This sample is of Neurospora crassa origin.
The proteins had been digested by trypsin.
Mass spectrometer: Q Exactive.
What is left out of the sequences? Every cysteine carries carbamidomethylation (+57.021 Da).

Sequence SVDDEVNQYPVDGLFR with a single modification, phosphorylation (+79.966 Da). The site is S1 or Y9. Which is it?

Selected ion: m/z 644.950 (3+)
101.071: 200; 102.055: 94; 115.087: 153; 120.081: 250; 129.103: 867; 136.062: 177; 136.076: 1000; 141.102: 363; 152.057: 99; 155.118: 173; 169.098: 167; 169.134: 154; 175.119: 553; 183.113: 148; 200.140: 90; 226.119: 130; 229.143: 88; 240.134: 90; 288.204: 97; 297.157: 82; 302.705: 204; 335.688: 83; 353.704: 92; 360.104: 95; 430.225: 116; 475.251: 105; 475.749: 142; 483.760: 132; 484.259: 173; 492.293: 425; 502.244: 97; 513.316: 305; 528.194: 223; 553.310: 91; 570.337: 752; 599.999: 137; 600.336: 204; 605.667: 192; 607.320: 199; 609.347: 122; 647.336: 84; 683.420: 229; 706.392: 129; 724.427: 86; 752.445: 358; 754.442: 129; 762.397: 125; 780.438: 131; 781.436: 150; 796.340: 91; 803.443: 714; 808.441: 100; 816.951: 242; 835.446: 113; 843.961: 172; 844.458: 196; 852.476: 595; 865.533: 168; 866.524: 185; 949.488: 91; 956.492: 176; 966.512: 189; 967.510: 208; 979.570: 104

Putting the modification on S1 matches y8^2 at 483.760 and y8 at 966.512; putting it on Y9 does not. The modification resides on S1; written in full, S(+79.97)VDDEVNQYPVDGLFR.

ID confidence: high, 98%
Matched peaks: y1 = 175.119, y4 = 492.293, y5 = 607.320, y6 = 706.392, y6^2 = 353.704, y7 = 803.443, y8 = 966.512, y8^2 = 483.760, y8-17 = 949.488, y8-17^2 = 475.251, b2-98 = 169.098, b5-98 = 528.194, internal DDE = 360.104, Q immonium = 101.071, E immonium = 102.055, F immonium = 120.081, Y immonium = 136.076, y8 isotope = 967.510